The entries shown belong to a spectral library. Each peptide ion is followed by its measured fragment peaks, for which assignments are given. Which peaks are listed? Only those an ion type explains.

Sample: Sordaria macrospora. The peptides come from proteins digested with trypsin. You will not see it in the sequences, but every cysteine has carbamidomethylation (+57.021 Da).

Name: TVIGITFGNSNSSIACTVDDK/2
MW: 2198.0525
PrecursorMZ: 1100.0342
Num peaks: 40
171.111 37 int IG
173.129 450 a2
201.123 499 b2
215.138 39 int IT
254.150 161 int GIT-H2O
262.139 274 y2
272.160 160 int GIT
284.197 56 int IGI
314.208 83 b3
343.233 63 a4
353.218 335 b4-H2O
371.228 691 b4
377.166 362 y3
383.264 27 int VIGI
385.245 135 int IGIT
419.228 32 int GITF
456.316 158 a5
466.305 156 b5-H2O
476.241 169 y4
484.311 104 b5
567.350 86 b6-H2O
577.285 351 y5
585.360 50 b6
737.312 547 y6
808.352 999 y7
921.431 243 y8
1008.474 282 y9
1095.498 385 y10
1209.538 295 y11
1296.569 427 y12
1410.601 113 y13
1411.615 191 y13 13C
1450.591 175 y14-NH3
1467.644 434 y14
1468.636 756 y14 13C
1597.672 88 y15-NH3
1614.710 377 y15
1615.713 459 y15 13C
1698.707 224 y16-NH3
1715.765 558 y16
Confidence: 99%